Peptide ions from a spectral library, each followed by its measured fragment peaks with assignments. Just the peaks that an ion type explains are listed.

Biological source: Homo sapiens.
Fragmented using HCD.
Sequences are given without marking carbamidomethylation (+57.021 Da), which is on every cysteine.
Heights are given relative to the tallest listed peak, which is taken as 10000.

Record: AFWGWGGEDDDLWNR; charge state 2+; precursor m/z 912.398
120.081   1256 [immonium F]
159.093   10000 [immonium W]
175.119   752 [y1]
191.120   883 [a2]
219.114   969 [b2]
289.163   3459 [y2]
462.215   5308 [b4]
475.242   2500 [y3]
588.324   2688 [y4]
620.300   2559 [a5]
648.300   1228 [b5]
703.362   1085 [y5]
705.315   765 [b6]
933.423   812 [y7]
1119.475   2915 [y9]
1176.500   9580 [y10]
1362.572   2537 [y11]
1419.609   2642 [y12]
How sure: firm

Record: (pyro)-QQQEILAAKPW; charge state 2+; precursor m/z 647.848
185.130   559 [internal LA]
200.140   2704 [internal AK]
212.104   425 [a2]
226.155   567 [internal KP]
240.099   2533 [b2]
258.109   3442 [internal QE]
271.177   727 [internal AAK]
302.150   10000 [y2]
368.156   5230 [b3]
371.193   2202 [internal QEI]
384.263   1138 [internal LAAK]
430.246   2897 [y3]
480.174   1084 [b4-NH3]
497.199   9253 [b4]
501.285   1097 [y4]
572.320   3315 [y5]
582.294   744 [a5]
610.285   5907 [b5]
639.335   589 [precursor-NH3 2+]
685.407   4331 [y6]
723.359   3142 [b6]
794.412   1047 [b7]
798.492   875 [y7]
How sure: firm

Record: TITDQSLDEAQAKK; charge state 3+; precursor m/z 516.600
129.102   1438 [y1-H2O]
130.086   582 [y1-NH3]
147.112   909 [y1]
187.143   10000 [a2]
189.085   311 [internal TD-CO]
197.127   158 [b2-H2O]
198.085   344 [internal QS-H2O]
199.070   172 [internal TD-H2O]
200.138   179 [internal AK]
215.138   1823 [b2]
216.096   378 [internal QS]
217.081   856 [internal TD]
244.091   1180 [internal DQ]
245.074   271 [internal DE]
275.205   415 [y2]
345.136   542 [internal TDQ]
346.243   642 [y3]
395.208   174 [y7 2+]
432.167   426 [internal TDQS]
474.303   504 [y4]
495.265   500 [y9 2+]
545.336   874 [y5]
550.289   914 [y10-H2O 2+]
550.781   1622 [y10-NH3 2+]
559.292   1098 [y10 2+]
616.809   762 [y11 2+]
628.291   422 [b6-H2O]
658.321   389 [y12-H2O 2+]
658.823   638 [y12-NH3 2+]
667.330   4373 [y12 2+]
674.380   1156 [y6]
771.398   294 [y7-H2O]
789.409   3606 [y7]
902.490   1177 [y8]
989.522   2197 [y9]
1100.553   380 [y10-NH3]
1117.581   298 [y10]
How sure: firm

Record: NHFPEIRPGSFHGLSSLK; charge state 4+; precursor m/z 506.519
110.072   9595 [immonium H]
120.081   3245 [immonium F]
129.103   3755 [y1-H2O]
130.087   4324 [y1-NH3]
147.113   3843 [y1]
224.115   1107 [a2]
227.103   566 [internal PE]
235.083   7642 [b2-NH3]
252.110   10000 [b2]
257.141   1048 [internal HF-CO]
260.197   931 [y2]
285.135   1371 [internal HF]
347.230   668 [y3]
371.218   2174 [y7 2+]
381.167   709 [b3-H2O]
382.151   1864 [b3-NH3]
399.178   4666 [b3]
434.261   1689 [y4]
466.935   3623 [y13 3+]
473.902   878 [b12 3+]
478.009   936 [y17 4+]
478.259   1493 [y17 4+ 13C]
492.910   1570 [b13 3+]
493.244   2025 [b13 3+ 13C]
502.264   1445 [precursor-NH3 4+]
502.514   2427 [precursor-NH3 4+ 13C]
502.764   1497 [precursor-NH3 4+ 13C2]
530.610   591 [b14 3+]
542.302   5942 [y15 3+]
547.347   910 [y5]
568.284   760 [b10 2+]
591.318   1638 [y16 3+]
591.655   2072 [y16 3+ 13C]
604.368   7134 [y6]
625.275   961 [b5]
633.313   810 [b11-NH3 2+]
641.821   2113 [b11 2+]
699.898   1129 [y13 2+]
741.428   620 [y7]
764.418   1593 [y14 2+]
812.945   1768 [y15 2+]
813.448   2249 [y15 2+ 13C]
How sure: firm

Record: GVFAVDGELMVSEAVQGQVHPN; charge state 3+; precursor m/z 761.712
110.072   1340 [immonium H]
120.081   5596 [immonium F]
129.103   2168 [a2]
143.118   485 [internal AV-CO]
157.098   508 [b2]
171.113   474 [internal AV]
189.089   355 [internal SE-CO]
191.118   394 [internal FA-CO]
199.071   546 [internal SE-H2O]
217.083   1780 [internal SE]
219.114   701 [internal FA]
228.135   1163 [internal VQ]
230.114   3538 [y2]
235.119   1390 [internal HP]
243.134   360 [internal EL]
245.132   414 [internal LM]
288.119   1522 [internal SEA]
302.099   1514 [internal DGE]
304.166   4526 [b3]
318.183   351 [internal VFA]
347.209   584 [a4]
349.165   1542 [y3-H2O]
367.173   3159 [y3]
375.204   5176 [b4]
387.189   470 [internal VSEA]
415.183   1794 [internal DGEL]
422.216   3267 [internal GQVH]
433.209   657 [internal FAVD]
446.277   1465 [a5]
466.244   677 [y4]
474.274   1357 [b5]
594.300   1219 [y5]
651.323   10000 [y6]
775.364   715 [b8]
779.381   4067 [y7]
878.448   4233 [y8]
888.452   1713 [b9]
949.489   2372 [y9]
1019.491   1936 [b10]
1078.533   589 [y10]
1079.533   655 [y10 13C]
1148.549   521 [y11-NH3]
1165.567   3503 [y11]
How sure: firm